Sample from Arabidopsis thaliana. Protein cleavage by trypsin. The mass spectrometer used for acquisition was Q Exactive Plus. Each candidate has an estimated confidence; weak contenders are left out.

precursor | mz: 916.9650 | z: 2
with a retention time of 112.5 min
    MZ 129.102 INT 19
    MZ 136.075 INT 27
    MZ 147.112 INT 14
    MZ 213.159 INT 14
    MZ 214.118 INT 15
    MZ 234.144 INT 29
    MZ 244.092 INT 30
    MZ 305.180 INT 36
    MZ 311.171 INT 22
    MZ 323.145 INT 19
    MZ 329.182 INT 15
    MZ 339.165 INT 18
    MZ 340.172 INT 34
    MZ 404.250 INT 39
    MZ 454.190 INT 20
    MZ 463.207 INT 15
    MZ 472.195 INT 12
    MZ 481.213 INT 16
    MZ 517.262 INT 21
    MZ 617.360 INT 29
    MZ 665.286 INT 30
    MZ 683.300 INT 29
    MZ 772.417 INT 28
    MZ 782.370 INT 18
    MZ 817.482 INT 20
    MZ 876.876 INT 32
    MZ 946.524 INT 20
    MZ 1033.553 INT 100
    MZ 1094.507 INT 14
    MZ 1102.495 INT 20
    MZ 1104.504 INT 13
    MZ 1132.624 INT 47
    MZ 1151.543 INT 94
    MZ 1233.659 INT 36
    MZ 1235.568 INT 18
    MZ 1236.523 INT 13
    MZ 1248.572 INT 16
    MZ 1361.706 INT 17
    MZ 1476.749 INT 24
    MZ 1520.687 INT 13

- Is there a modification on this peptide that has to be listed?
  None.

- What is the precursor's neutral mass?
  First m/z − 1.00728, then × 2: 1831.915 Da.

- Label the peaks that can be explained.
  y1-18 129.102, y1 147.112, int. VN 214.118, y2 234.144, b3 244.092, y3 305.180, int. QTV-18 311.171, int. QTV 329.182, b4-18 339.165, y4 404.250, b5-18 454.190, b5 472.195, y6 617.360, b7-18 683.300, b8-18 782.370, y8 817.482, y9 946.524, y10 1033.553, y11 1132.624, y12 1233.659, y13 1361.706, y14 1476.749

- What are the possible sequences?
  EGGLDQTVSETVNVVASK
ID confidence: 99%
Other possibilities: none close

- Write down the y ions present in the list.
  y1, y2, y3, y4, y6, y8, y9, y10, y11, y12, y13 and y14.

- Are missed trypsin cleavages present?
  No missed cleavages.

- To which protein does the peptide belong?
  ADP-ribosylation factor GTPase-activating protein AGD7 (AGD7, O80925), residues 291 to 308 (other genes whose proteins hold it: 1).